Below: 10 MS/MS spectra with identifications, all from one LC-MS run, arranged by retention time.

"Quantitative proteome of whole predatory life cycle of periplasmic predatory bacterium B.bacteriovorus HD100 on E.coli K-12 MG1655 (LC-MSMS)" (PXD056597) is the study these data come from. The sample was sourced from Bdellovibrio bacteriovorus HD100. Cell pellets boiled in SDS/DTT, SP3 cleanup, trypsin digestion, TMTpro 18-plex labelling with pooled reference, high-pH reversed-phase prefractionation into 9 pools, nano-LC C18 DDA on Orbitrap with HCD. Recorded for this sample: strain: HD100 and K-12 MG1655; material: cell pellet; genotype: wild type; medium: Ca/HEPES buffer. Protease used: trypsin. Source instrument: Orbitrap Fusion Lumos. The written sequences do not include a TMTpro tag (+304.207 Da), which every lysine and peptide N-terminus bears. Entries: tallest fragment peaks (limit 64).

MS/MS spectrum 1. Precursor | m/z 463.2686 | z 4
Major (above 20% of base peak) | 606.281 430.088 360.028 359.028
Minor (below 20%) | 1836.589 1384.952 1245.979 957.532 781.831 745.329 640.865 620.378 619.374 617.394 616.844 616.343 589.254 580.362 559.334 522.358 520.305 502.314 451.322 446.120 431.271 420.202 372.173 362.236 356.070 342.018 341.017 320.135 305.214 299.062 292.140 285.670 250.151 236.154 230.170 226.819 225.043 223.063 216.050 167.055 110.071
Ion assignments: 110.07 (imm H), 250.15 (b2++), 305.21 (tag ion), 502.31 (y6++), 362.24 (b1), 640.87 (y8++), 285.67 (b3++), 559.33 (y7++)
Interpretation: GHAYNPVAEKR
Estimated confidence: very likely, 90%
Formula: C70[13C]14H134N20[15N]4O22
Intensity explained: 11%

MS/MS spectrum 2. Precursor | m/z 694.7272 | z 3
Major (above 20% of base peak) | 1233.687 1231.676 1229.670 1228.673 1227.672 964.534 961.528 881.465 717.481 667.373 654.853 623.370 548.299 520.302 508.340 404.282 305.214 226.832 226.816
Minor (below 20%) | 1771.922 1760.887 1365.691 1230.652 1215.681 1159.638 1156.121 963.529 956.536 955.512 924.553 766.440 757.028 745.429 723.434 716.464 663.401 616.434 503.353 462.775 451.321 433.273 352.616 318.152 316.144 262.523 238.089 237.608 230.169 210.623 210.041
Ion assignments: 404.28 (b1), 305.21 (tag ion), 717.48 (b4), 616.43 (b3), 503.35 (b2), 1365.69 (y9), 462.78 (y5++)
Interpretation: VVLTPNDDTKESR
Estimated confidence: very likely, 90%
Formula: C77[13C]14H154N20[15N]4O30
Intensity explained: 11%
Apparently also in the isolation window: QSFVDGK (2+), giving 451.32 (y1), 508.34 (y2), 520.30 (b2), 623.37 (y3), 667.37 (b3), 766.44 (b4), 881.47 (b5), 956.54 (y6)

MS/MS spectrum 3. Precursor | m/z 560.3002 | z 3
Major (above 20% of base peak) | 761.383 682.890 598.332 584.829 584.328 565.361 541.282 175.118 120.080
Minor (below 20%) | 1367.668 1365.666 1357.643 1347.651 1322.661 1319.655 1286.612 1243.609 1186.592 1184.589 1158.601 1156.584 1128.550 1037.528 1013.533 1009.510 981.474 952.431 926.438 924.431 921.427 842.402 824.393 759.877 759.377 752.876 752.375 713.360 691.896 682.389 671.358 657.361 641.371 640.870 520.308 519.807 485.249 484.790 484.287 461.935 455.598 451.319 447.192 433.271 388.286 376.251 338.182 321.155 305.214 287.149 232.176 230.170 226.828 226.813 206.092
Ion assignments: 598.33 (y4), 541.28 (b7++), 120.08 (imm F), 175.12 (y1), 842.40 (y6), 671.36 (b9++), 321.16 (y2-NH3), 713.36 (y5), 1286.61 (y10-NH3), 485.25 (y3), 305.21 (tag ion), 981.47 (y7-NH3), 433.27 (b2), 376.25 (b1), 1128.55 (y8-NH3), 338.18 (y2), 824.39 (y6-H2O)
Interpretation: AGTFREDLFYR
Estimated confidence: near certain, 99%
Formula: C71[13C]7H116N18[15N]2O21
Intensity explained: 33%

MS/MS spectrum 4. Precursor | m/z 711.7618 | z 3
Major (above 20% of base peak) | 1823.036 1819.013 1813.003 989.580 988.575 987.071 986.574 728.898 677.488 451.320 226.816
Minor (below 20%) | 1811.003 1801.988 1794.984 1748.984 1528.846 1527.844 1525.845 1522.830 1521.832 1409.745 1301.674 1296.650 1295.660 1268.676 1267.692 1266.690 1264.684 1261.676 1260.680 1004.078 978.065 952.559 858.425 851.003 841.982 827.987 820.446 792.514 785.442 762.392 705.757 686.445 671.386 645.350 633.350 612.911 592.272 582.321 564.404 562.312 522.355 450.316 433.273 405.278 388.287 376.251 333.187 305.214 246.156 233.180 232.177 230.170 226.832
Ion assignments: 451.32 (y1), 728.90 (b7++), 677.49 (y3), 785.44 (b8++), 433.27 (b1), 564.40 (y2), 841.98 (b9++), 762.39 (b4), 305.21 (tag ion), 792.51 (y4), 562.31 (b2), 851.00 (y9++), 705.76 (precursor-H2O+++), 633.35 (b3), 686.45 (y6++), 671.39 (b6++), 612.91 (y5++), 405.28 (a1)
Interpretation: QEAEFKDLIK
Estimated confidence: near certain, 99%
Formula: C79[13C]21H164N16[15N]6O27
Intensity explained: 29%

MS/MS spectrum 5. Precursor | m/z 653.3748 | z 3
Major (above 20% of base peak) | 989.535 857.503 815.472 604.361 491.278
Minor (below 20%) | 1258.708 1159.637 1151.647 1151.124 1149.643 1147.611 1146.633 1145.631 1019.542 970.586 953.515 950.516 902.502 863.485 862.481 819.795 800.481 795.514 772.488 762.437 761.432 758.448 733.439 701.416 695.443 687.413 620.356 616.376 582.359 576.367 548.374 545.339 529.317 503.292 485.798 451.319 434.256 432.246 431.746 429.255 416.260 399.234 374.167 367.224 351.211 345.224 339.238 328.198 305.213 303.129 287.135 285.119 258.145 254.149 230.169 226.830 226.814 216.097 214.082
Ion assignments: 620.36 (b3), 451.32 (y1), 582.36 (y2), 733.44 (b4), 695.44 (y3), 862.48 (b5), 305.21 (tag ion)
Interpretation: SLDIESSQVLMK
Estimated confidence: very likely, 90%
Formula: C73[13C]14H150N16[15N]4O27S
Intensity explained: 12%

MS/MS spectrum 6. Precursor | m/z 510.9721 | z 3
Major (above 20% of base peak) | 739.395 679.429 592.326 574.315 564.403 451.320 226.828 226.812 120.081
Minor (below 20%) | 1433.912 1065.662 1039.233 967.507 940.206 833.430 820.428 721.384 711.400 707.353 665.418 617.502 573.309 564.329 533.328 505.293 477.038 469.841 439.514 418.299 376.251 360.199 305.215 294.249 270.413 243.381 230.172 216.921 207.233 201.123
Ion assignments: 451.32 (y1), 592.33 (b3), 739.40 (b4), 679.43 (y3), 120.08 (imm F), 574.32 (b3-H2O), 564.40 (y2), 505.29 (b2), 967.51 (b6), 711.40 (a4), 721.38 (b4-H2O), 376.25 (b1), 564.33 (a3), 305.22 (tag ion)
Interpretation: AESFIDLK
Estimated confidence: near certain, 99%
Formula: C58[13C]14H117N11[15N]4O20
Intensity explained: 57%

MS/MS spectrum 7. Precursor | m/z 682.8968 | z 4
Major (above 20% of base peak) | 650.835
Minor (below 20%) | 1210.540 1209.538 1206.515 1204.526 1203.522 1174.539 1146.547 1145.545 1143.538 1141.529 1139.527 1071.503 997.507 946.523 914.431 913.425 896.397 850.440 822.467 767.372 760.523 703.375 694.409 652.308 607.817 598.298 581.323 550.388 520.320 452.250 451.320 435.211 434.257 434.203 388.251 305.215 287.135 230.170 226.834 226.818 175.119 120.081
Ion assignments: 550.39 (y2), 581.32 (b2), 822.47 (b4), 120.08 (imm F), 451.32 (y1), 694.41 (b3), 760.52 (y4), 305.22 (tag ion), 434.26 (b1)
Interpretation: EFLQLDQDQKDPIVK
Estimated confidence: very likely, 90%
Formula: C105[13C]21H205N23[15N]6O36
Intensity explained: 10%

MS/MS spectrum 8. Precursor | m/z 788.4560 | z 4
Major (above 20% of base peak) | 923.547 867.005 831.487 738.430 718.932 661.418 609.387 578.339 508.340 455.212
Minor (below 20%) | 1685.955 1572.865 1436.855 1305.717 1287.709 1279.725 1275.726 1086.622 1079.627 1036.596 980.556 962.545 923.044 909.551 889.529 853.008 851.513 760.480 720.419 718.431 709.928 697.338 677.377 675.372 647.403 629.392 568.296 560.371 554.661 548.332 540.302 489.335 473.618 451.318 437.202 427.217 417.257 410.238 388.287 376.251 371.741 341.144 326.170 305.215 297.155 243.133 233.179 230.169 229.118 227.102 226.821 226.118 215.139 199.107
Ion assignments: 718.93 (b8++), 867.01 (b11++), 923.55 (b12++), 508.34 (y2), 609.39 (y3), 738.43 (y4), 831.49 (b10++), 455.21 (internal-PEVE), 661.42 (b7++), 227.10 (internal-PE), 326.17 (internal-PEV), 451.32 (y1), 647.40 (b4), 720.42 (y4-H2O), 851.51 (y5), 568.30 (internal-PEVEL), 1305.72 (y9), 709.93 (b8-H2O++), 226.12 (internal-PQ), 560.37 (b3), 297.16 (internal-PQA), 376.25 (b1), 980.56 (y6), 760.48 (b5), 677.38 (internal-EKD), 889.53 (b6), 489.34 (b2), 629.39 (b4-H2O), 697.34 (internal-PEVELE), 1436.86 (b8), 199.11 (internal-PE-CO), 1287.71 (y9-H2O), 548.33 (internal-KD), 243.13 (internal-LE), 1036.60 (b14++), 229.12 (internal-EV), 215.14 (internal-LE-CO), 305.22 (tag ion), 417.26 (y5-H2O++), 341.14 (internal-DPQ), 410.24 (internal-PQAI), 962.55 (y6-H2O), 1079.63 (y7)
Interpretation: ALASLEKDPQAIPEVELETGK
Estimated confidence: near certain, 99%
Formula: C122[13C]21H239N27[15N]6O44
Intensity explained: 86%

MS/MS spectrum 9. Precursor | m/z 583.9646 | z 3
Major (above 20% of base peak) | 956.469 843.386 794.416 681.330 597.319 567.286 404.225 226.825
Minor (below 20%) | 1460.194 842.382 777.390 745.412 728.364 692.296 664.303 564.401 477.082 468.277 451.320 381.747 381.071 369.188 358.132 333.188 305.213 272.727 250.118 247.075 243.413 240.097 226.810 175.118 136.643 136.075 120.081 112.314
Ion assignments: 843.39 (b4), 681.33 (y6), 597.32 (b2), 567.29 (y5), 956.47 (b5), 794.42 (y7), 404.23 (y4), 468.28 (b1), 664.30 (y6-NH3), 333.19 (y3), 728.36 (b3), 777.39 (y7-NH3), 136.08 (imm Y), 247.08 (internal-MD), 305.21 (tag ion), 175.12 (y1)
Interpretation: YEMDLLNYATGR
Estimated confidence: near certain, 99%
Formula: C71[13C]7H121N17[15N]2O24S
Intensity explained: 66%

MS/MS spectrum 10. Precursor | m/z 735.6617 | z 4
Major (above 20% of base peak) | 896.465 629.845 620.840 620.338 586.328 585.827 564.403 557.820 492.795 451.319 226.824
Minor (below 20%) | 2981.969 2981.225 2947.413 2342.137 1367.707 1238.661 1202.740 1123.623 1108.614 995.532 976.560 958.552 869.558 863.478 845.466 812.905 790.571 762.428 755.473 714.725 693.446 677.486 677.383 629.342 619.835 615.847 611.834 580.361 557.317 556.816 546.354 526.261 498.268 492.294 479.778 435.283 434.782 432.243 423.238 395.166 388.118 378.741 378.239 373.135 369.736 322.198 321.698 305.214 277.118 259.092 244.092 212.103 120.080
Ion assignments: 564.40 (y2), 451.32 (y1), 677.49 (y3), 546.35 (b3), 863.48 (b6), 845.47 (b6-H2O), 762.43 (b5), 976.56 (b7), 526.26 (internal-PNSNL), 373.14 (internal-EDQ), 1202.74 (y8), 305.21 (tag ion), 958.55 (b7-H2O), 120.08 (imm F), 790.57 (y4), 1123.62 (b8), 1367.71 (b10)
Interpretation: GAITDTLFEDQEIPNSNLILK
Estimated confidence: near certain, 98%
Formula: C119[13C]14H217N27[15N]4O42
Intensity explained: 27%